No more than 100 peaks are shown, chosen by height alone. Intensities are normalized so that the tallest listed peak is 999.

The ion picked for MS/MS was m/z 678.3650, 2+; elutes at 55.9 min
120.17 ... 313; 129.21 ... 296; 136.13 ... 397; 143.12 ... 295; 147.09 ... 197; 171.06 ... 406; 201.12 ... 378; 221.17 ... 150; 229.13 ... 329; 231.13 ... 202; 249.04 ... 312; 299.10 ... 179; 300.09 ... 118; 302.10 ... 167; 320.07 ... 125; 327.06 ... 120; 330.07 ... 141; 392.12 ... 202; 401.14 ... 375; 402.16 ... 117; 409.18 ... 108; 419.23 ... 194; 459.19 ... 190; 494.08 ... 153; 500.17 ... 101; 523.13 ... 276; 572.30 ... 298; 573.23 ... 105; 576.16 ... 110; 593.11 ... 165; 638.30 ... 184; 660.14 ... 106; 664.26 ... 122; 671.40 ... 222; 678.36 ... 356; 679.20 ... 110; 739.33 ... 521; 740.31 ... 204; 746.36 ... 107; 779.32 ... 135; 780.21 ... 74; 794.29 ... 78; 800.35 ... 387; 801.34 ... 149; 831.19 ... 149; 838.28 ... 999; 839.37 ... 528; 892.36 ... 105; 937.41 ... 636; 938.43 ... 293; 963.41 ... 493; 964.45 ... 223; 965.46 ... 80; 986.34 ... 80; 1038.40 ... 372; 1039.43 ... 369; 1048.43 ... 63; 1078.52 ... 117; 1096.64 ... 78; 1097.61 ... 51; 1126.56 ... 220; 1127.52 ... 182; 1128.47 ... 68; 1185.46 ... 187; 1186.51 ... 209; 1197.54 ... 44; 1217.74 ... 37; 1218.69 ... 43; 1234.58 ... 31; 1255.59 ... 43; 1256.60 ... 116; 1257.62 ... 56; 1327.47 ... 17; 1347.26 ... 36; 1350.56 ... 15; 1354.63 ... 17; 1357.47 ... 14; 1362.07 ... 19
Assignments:
mz,ion
147.09,y1
409.18,y3
523.13,y4
638.30,y5
739.33,y6
838.28,y7
937.41,y8
1038.40,y9
1185.46,y10
593.11,y10²⁺
1256.60,y11
171.06,b2
419.23,b4
392.12,y3-NH3
401.14,b4-H2O
500.17,b5-H2O
143.12,a2
120.17,imm(F)
136.13,imm(Y)
402.16,b4-H2O+i
740.31,y6+i
839.37,y7+i
938.43,y8+i
1257.62,y11+i
Proposed peptide: VAFTVVTDNYVK
P(correct): 0.99
Lower-ranked matches: none
Modified residues: none
Formula: C63H98N14O19
Cleavages seen: 10 of 11
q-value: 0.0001
Precursor neutral mass: 1354.715 Da
Order not fixed by the main ion series: Y10-V11

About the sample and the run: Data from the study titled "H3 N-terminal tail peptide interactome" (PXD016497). Biological source: Xenopus laevis. The sample: material: egg extract; extract: biotinylated H3.3 N-terminal tail peptide pull-down, streptavidin beads. The protease used was trypsin. MS instrument: Orbitrap Fusion | fragmentation: HCD. Low-resolution MS/MS; allow 0.5 m/z on fragment masses.